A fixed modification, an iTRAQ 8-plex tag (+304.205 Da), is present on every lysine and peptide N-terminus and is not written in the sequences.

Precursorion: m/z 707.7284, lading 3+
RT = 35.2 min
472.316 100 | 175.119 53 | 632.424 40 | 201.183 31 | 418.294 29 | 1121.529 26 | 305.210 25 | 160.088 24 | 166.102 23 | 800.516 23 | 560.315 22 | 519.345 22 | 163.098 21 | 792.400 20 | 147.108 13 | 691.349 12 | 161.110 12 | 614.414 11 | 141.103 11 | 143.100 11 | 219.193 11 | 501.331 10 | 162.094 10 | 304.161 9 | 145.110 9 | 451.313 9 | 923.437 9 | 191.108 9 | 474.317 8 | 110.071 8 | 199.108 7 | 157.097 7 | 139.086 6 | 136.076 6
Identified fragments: 175.12 is y1 | 199.11 is int. PT | 305.21 is whole tag | 418.29 is b1 | 501.33 is b2-H2O | 519.35 is b2 | 560.32 is y5 | 614.41 is b3-H2O | 632.42 is b3 | 691.35 is y6 | 792.40 is y7 | 800.52 is b5 | 923.44 is y8 | 1121.53 is y10
ID: ITLPALSPTMTMGTVQR
Estimated confidence: confident
Mods: only the fixed ones | Monoisotopic mass: 2120.1640 Da | Mass error: -0.3 ppm | Share of listed intensity explained: 48% | Backbone bonds with an ion: 10 of 16

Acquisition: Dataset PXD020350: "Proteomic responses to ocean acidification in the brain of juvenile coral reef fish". Taxon: Acanthochromis polyacanthus. Recorded for this sample: material: whole brain; time: juvenile, 5 weeks old; extract: protein, tryptic peptides, SCX fractionated; mixed channels: control and elevated CO2 (short-term, long-term, inter-generational) for sensitive and tolerant parental phenotypes. Digestion enzyme: trypsin. Analysis was carried out on Q Exactive HF.